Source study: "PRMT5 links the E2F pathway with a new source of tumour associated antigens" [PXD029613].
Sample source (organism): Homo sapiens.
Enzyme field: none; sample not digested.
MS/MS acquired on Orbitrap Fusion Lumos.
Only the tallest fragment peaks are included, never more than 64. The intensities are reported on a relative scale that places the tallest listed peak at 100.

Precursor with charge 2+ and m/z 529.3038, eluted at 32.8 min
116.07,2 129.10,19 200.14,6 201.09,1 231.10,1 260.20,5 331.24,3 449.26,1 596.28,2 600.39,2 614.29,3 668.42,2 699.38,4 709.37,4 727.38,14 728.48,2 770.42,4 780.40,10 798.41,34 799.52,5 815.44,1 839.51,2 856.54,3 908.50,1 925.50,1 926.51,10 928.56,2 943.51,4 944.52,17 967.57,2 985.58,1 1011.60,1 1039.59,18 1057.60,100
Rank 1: EEQRAIAKI
Posterior probability: 99%
Runners-up: -
PTMs: none
Elemental formula: C45H80N14O15
Calculated mass: 1056.5928 Da
Intensity explained: 70%
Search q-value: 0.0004
Protein match: Eukaryotic translation initiation factor 4 gamma 2 (EIF4G2, P78344)
Taxon: Homo sapiens
Ion assignments: 231.10 = a2 | 260.20 = y2 | 331.24 = y3 | 596.28 = b5-H2O | 614.29 = b5 | 699.38 = a6 | 709.37 = b6-H2O | 727.38 = b6 | 770.42 = a7 | 780.40 = b7-H2O | 798.41 = b7 | 799.52 = y7 | 908.50 = b8-H2O | 926.51 = b8 | 928.56 = y8 | 1057.60 = prec
Likely interfering peptide: AEQKLRIQA (2+), giving 201.09 = b2 | 600.39 = y5 | 728.48 = y6 | 839.51 = b7 | 856.54 = y7 | 967.57 = b8 | 985.58 = y8